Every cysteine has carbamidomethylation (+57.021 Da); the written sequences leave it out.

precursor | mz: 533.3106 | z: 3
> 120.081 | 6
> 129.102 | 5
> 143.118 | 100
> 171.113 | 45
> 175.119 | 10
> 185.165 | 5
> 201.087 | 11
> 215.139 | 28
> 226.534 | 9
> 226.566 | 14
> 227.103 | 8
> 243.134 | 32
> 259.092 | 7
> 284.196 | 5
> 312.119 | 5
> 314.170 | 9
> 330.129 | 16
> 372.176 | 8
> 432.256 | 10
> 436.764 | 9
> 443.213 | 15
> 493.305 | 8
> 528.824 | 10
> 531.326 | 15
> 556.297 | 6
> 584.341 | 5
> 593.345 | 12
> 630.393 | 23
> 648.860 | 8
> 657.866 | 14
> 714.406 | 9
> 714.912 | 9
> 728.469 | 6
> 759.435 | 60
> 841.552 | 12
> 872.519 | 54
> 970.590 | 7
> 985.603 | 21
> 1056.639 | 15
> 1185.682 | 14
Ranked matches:
- AVLEEALIEVVKER (confidence 99%)
Modifications: none; Calculated mass: 1596.9087 Da; Error: +0.8 ppm; Share of listed intensity explained: 88%; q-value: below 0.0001; From protein: Uncharacterized stress-induced protein (Ferpe_1961, H9UER6); Position in protein: 133-146; Taxon: Fervidobacterium pennivorans; Measured neutral mass: 1596.910 Da; Residues whose order the peaks leave open: A1-V2, K12-E13
Peaks accounted for: 143.118 is a2 | 171.113 is b2 | 175.119 is y1 | 201.087 is internal-EA | 215.139 is internal-LE-CO | 243.134 is internal-LE | 259.092 is internal-EE | 284.196 is b3 | 312.119 is internal-EEA-H2O | 314.170 is internal-EAL | 330.129 is internal-EEA | 372.176 is internal-LEE | 432.256 is y3 | 436.764 is y7 2+ | 443.213 is internal-LEEA | 493.305 is y8 2+ | 528.824 is y9 2+ | 531.326 is y4 | 584.341 is y10-H2O 2+ | 593.345 is y10 2+ | 630.393 is y5 | 648.860 is y11-H2O 2+ | 657.866 is y11 2+ | 714.406 is y12 2+ | 714.912 is y12 2+ M+1 | 759.435 is y6 | 872.519 is y7 | 985.603 is y8 | 1056.639 is y9 | 1185.682 is y10

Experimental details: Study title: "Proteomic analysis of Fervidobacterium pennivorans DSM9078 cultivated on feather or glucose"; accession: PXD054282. The sample was sourced from Fervidobacterium pennivorans DSM 9078. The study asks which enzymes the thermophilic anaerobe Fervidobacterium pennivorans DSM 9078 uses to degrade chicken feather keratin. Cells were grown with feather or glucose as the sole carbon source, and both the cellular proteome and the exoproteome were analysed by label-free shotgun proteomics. The sample: strain: DSM 9078; genome: CP003260. Digested with trypsin. The instrument used was Orbitrap Exploris 480.